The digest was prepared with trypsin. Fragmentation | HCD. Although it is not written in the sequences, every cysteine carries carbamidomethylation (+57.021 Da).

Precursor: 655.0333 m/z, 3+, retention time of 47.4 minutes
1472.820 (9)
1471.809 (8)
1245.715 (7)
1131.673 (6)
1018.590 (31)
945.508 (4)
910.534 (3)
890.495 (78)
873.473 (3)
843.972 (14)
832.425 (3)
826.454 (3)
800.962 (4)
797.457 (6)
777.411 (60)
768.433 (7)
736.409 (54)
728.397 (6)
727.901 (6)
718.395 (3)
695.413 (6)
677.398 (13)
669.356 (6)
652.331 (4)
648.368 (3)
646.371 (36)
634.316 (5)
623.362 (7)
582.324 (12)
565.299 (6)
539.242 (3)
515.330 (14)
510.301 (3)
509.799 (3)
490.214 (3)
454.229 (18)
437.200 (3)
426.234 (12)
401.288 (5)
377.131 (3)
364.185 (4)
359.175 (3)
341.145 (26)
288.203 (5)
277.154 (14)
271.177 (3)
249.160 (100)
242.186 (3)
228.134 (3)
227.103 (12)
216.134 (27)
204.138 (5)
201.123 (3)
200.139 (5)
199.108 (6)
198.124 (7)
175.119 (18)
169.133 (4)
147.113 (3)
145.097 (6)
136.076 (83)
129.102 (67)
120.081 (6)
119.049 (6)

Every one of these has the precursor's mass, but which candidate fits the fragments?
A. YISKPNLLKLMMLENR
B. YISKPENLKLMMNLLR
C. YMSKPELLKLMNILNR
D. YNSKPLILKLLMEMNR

Best fit: B
The b and y ion matches total 6 for A, 19 for B, 2 for C and 1 for D.

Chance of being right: 99%
Labelled peaks: imm Y at 136.076, y1 at 175.119, SK-H2O internal at 198.124, PE-CO internal at 199.108, NL-CO internal at 200.139, IS internal at 201.123, SK internal at 216.134, PE internal at 227.103, NL internal at 228.134, LK internal at 242.186, a2 at 249.160, y2-NH3 at 271.177, b2 at 277.154, y2 at 288.203, PEN internal at 341.145, MNL internal at 359.175, b3 at 364.185, MMN internal at 377.131, y3 at 401.288, PENL internal at 454.229, LMMN internal at 490.214, y8^2+ at 509.799, y8^2+ iso1 at 510.301, y4 at 515.330, PENLK internal at 582.324, y10^2+ at 623.362, y5 at 646.371, PENLKL internal at 695.413, y12-NH3^2+ at 727.901, y12-NH3^2+ iso1 at 728.397, y12^2+ at 736.409, y6 at 777.411, b7 at 832.425, y14^2+ at 843.972, y7-NH3 at 873.473, y7 at 890.495, b8 at 945.508, y8 at 1018.590, y9 at 1131.673, y10 at 1245.715, y12 at 1471.809, y12 iso1 at 1472.820